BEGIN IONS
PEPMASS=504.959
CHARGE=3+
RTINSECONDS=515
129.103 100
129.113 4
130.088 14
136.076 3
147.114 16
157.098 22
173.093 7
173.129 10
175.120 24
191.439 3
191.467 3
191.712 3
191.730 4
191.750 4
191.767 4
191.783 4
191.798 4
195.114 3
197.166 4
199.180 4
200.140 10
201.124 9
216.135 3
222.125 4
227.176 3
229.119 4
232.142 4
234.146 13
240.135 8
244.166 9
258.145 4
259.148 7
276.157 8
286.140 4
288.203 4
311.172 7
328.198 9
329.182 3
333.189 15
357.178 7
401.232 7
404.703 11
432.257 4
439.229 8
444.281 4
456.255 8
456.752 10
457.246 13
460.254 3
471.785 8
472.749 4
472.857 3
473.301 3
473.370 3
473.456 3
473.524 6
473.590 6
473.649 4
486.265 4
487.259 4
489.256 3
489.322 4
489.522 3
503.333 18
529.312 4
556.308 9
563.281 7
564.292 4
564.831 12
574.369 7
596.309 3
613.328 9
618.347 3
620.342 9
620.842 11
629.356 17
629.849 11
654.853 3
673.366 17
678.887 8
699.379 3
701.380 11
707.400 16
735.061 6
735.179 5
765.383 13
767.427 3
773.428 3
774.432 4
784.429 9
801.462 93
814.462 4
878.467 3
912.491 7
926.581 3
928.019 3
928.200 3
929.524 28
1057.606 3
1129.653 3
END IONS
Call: VGVEAKQP[Oxidation]NSAIRK (leaning, 70%); or anything else (doubtful, 30%)
Precursor neutral mass: 1511.855 Da
Fragment ions:
a2: 129.10
y7: 801.46
y8: 929.52
b2: 157.10
y11^2: 629.36
y13^2: 707.40
y1: 147.11
y1-NH3: 130.09
int EAKQ: 457.25
y10^2: 564.83
y11-NH3^2: 620.84
y3-NH3^2: 200.14
y8-NH3^2: 456.75
int VE-CO: 201.12
y7-NH3: 784.43
int AKQ: 328.20
y11-H2O^2: 620.34
y8-H2O^2: 456.26
y12^2: 678.89
y8-NH3: 912.49
int GVEA: 357.18
y7^2: 401.23
y5: 574.37
int EAK-H2O: 311.17
int GVE: 286.14
int VE: 229.12
y9^2: 529.31
R immonium: 129.11
y9: 1057.61
int EAK: 329.18

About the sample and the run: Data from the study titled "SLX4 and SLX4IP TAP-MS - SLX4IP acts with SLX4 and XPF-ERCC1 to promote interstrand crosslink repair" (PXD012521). The sample originates from Homo sapiens. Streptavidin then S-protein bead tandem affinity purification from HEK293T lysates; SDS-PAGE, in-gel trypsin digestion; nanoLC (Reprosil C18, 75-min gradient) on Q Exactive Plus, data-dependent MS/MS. The enzyme used for digestion was trypsin. Ions fragmented via HCD.